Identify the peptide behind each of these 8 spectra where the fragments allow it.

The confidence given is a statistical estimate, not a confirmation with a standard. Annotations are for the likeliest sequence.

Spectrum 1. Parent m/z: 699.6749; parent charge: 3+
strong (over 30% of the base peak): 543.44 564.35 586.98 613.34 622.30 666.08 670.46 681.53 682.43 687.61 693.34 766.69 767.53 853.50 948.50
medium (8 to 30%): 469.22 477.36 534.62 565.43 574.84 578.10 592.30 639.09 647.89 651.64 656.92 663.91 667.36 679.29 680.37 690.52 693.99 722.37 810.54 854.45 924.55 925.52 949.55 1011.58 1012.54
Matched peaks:
  477.36 y2+
  564.35 y3+
  853.50 y6+
  924.55 y7+
  1011.58 y8+
  574.84 y9++
  722.37 b6+
  948.50 b8+
  543.44 b9++
  586.98 b10++
  622.30 b11++
  666.08 b12++
  810.54 b15++
  613.34 b11-H2O++
  656.92 b12-H2O++
  693.34 prec-H2O+++
  565.43 y3+ isotope
  854.45 y6+ isotope
  925.52 y7+ isotope
  949.55 b8+ isotope
Peptide: (tmt)-GSSSSSPEHSASSDSTK(tmt) via the M+1 peak
Match confidence: 99%
Next best: n/a
Share of listed intensity explained: 52% | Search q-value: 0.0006 | Order not fixed by the main ion series: G1-S6, P7-E8, S13-D14, T16-K17

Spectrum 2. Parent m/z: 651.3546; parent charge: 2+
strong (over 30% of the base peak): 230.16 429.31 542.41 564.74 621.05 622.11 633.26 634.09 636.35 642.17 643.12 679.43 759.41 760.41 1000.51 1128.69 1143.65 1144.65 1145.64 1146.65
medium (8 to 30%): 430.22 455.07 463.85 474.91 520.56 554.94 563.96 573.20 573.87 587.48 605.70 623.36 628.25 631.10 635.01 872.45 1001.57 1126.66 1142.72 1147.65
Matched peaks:
  759.41 y6+
  872.45 y7+
  1000.51 y8+
  429.31 b2+
  542.41 b3+
  679.43 b4+
  463.85 b6++
  520.56 b7++
  1126.66 b8+
  563.96 b8++
  642.17 prec-H2O++
  1001.57 y8+ isotope
Peptide: (tmt)-AQIHSC(cam)ISR via the M+1 peak
Match confidence: 99%
Next best: n/a
Share of listed intensity explained: 28% | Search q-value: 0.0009 | Order not fixed by the main ion series: S5-C6

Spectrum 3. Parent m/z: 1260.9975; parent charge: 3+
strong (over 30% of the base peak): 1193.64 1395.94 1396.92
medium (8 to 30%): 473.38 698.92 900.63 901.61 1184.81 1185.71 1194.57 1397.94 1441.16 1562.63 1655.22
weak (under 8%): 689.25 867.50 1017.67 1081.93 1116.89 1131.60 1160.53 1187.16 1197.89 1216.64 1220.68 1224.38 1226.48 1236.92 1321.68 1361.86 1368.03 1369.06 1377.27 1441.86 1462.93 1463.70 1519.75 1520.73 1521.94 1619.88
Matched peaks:
  473.38 y2+
  1462.93 y11+
  1519.75 y12+
  1193.64 y20++
  900.63 b4+
  1395.94 b9+
  698.92 b9++
  1017.67 b15++
  1131.60 b17++
  1160.53 b18++
  1562.63 b25++
  1655.22 b27++
  1184.81 y20-H2O++
  1441.16 y25++ or b23++
  1396.92 b9+ isotope
  1520.73 y12+ isotope
Peptide: (tmt)-SILK(tmt)PSTPIPPQ(deam)EGEEVGESSEEQDNAPK(tmt)
Match confidence: 55%
Next best: (tmt)-SILK(tmt)PSTPIPPQEGEEVGESSEEQDN(deam)APK(tmt) (10%); (tmt)-SILK(tmt)PSTPIPPQEGEEVGESSEEQ(deam)DNAPK(tmt) (5%)
These differ only in where the modification sits.

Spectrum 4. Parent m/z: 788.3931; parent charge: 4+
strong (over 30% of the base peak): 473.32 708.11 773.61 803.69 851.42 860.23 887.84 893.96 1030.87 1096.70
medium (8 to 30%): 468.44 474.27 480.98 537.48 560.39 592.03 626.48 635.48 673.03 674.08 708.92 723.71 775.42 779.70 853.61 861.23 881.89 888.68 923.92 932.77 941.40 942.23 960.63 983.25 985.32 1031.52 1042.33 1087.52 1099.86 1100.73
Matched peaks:
  473.32 y2+
  960.63 y18++
  853.61 b5+
  932.77 b15++
Peptide: (tmt)-NFTFNDDFSPSSTSSADLSGLGAEPK(tmt) via the M+1 peak
Match confidence: 20%
Next best: (tmt)-PFNMMAQTEPTVEVEEFVYDSTK(tmt) (5%)
Different peptides fit this precursor.

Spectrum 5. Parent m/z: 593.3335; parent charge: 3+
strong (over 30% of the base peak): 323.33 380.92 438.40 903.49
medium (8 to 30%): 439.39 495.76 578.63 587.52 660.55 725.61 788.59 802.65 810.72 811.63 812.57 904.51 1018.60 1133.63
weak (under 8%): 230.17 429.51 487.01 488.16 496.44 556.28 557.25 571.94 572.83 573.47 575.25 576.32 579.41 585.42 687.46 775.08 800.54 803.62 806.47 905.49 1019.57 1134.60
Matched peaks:
  323.33 y3++
  380.92 y4++
  438.40 y5++
  495.76 y6++
  725.61 y10++
  556.28 b3+
  687.46 b4+
  788.59 b5+
  903.49 b6+
  1018.60 b7+
  1133.63 b8+
  802.65 b10++
  429.51 y5-H2O++
  487.01 y6-H2O++
  587.52 prec-H2O+++
  904.51 b6+ isotope
  1019.57 b7+ isotope
  1134.60 b8+ isotope
Peptide: (tmt)-VVQMTN(deam)DDIK(tmt)R
Match confidence: 98%
Next best: n/a
Share of listed intensity explained: 66% | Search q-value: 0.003 | Order not fixed by the main ion series: V2-Q3, I9-K10

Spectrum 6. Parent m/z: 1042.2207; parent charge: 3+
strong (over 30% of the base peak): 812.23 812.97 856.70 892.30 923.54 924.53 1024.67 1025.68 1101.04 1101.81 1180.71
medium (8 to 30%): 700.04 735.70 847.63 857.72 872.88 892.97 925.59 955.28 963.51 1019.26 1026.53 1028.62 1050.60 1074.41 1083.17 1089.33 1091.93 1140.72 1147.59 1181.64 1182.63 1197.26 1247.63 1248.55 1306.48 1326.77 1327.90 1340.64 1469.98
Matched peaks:
  923.54 y6+
  1024.67 y7+
  1180.71 y9+
  1340.64 y10+
  1469.98 b12+
  735.70 b12++
  892.30 b16++
  1050.60 b19++
  1101.04 b20++
  1140.72 b21-H2O++
  924.53 y6+ isotope
  1181.64 y9+ isotope
Peptide: (tmt)-NILSN(deam)VDDILAATAAAC(cam)GVTPTDFSK(tmt) via the M+1 peak
Match confidence: 50%
Next best: (tmt)-N(deam)ILSNVDDILAATAAAC(cam)GVTPTDFSK(tmt) via the M+1 peak (35%); (tmt)-NILSNVDDILAATAAAC(cam)GVTPTDFSK(tmt) via the M+2 peak (5%)
A deamidated peptide is hard to tell from a heavier isotope of the unmodified one.

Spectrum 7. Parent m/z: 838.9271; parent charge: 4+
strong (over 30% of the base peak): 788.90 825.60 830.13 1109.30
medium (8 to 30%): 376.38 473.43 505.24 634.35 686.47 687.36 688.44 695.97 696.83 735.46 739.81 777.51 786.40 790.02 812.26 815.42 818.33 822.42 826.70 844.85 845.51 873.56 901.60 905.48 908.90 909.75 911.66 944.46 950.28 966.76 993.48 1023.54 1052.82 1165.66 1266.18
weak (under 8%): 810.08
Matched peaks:
  376.38 y1+
  505.24 y2+
  634.35 y3+
  735.46 y4+
  822.42 y5+
  1023.54 y7+
  844.85 b12++
  908.90 b13++
  966.76 b14++
  1052.82 b16++
  1109.30 b17++
  1165.66 b18++
  1266.18 b20++
Peptide: (tmt)-IRQEDENFNSLLQN(deam)GDILNSSTEEK(tmt)
Match confidence: 55%
Next best: (tmt)-IRQEDENFN(deam)SLLQNGDILNSSTEEK(tmt) (15%); (tmt)-IRQEDEN(deam)FNSLLQNGDILNSSTEEK(tmt) (15%)
These differ only in where the modification sits.

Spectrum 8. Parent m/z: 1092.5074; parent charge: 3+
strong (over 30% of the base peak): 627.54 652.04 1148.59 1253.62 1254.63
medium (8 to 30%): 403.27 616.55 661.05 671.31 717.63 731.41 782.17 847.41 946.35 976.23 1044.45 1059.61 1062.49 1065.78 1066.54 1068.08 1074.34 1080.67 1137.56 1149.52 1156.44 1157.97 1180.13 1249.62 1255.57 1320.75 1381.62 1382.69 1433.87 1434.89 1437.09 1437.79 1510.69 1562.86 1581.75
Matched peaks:
  403.27 y3+
  671.31 y5+
  946.35 y7+
  1059.61 y8+
  1156.44 y9+
  1253.62 y10+
  627.54 y10++
  1381.62 y12+
  1510.69 y13+
  1581.75 y14+
  731.41 b4+
  1148.59 b8+
  1249.62 b9+
  1320.75 b10+
  661.05 b10++
  1433.87 b11+
  717.63 b11++
  1562.86 b12+
  847.41 b13++
  976.23 b16++
  1437.09 b24++
  652.04 y17+++ or b10-H2O++
  1149.52 b8+ isotope
  1254.63 y10+ isotope
  1382.69 y12+ isotope
  1434.89 b11+ isotope
Peptide: (tmt)-SDLWSC(cam)GITAIEMAEGAPPLC(cam)DMHPMR via the M+1 peak
Match confidence: 99%
Next best: n/a
Share of listed intensity explained: 78% | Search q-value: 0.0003 | Order not fixed by the main ion series: S1-W4, S5-I8, C21-D22, M23-H24, P25-R27

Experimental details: Species of origin: Homo sapiens. The peptides result from digestion with trypsin. MS2 spectra: CID, acquired on Orbitrap Fusion. Fragments were measured at unit resolution, so match them within 0.5 m/z.